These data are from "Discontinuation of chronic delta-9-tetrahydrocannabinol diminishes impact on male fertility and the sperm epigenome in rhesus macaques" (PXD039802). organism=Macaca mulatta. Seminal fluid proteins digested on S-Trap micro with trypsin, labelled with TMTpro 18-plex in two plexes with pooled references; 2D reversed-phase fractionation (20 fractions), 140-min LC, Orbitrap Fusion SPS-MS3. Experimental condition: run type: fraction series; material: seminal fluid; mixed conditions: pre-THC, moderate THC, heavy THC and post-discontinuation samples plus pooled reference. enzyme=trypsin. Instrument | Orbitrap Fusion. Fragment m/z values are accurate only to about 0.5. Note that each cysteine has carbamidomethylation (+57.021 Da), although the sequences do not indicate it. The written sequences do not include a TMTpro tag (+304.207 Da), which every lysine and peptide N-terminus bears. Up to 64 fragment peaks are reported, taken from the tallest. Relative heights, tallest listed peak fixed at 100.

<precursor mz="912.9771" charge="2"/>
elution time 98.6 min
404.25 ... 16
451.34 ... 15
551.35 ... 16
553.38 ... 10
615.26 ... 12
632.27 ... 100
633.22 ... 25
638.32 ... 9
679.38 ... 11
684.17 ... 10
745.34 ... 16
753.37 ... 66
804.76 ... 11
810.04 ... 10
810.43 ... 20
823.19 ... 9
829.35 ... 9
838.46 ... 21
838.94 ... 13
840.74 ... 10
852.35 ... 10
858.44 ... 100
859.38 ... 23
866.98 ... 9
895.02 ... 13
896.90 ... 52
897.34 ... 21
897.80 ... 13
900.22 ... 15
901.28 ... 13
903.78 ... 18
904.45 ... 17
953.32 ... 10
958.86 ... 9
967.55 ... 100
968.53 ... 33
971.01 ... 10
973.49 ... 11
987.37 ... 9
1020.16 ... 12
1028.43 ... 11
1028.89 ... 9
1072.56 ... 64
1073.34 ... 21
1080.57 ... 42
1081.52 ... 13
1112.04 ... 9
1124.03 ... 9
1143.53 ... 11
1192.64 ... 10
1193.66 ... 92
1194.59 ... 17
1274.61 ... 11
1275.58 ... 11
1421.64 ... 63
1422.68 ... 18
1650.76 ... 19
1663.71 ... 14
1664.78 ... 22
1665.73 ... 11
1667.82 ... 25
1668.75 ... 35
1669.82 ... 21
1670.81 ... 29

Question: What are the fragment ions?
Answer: {"y5": 632.27, "y6": 745.34, "y7": 858.44, "y8": 973.49, "y9": 1072.56, "y11": 1274.61, "y12": 1421.64, "b2": 551.35, "b3": 638.32, "b4": 753.37, "b5": 852.35, "b6": 967.55, "b7": 1080.57, "b8": 1193.66, "b12": 1650.76, "y5-17": 615.26, "b1 or y3": 404.25, "y5 iso1": 633.22, "y7 iso1": 859.38, "b6 iso1": 968.53, "b7 iso1": 1081.52, "b8 iso1": 1194.59, "y11 iso1": 1275.58, "y12 iso1": 1422.68}

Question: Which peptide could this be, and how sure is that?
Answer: {"VFSDVDLIPMNDR": "99%"}

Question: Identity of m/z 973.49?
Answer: The peak at m/z 973.49 is y8: the last 8 residues (DLIPMNDR), charge 1+.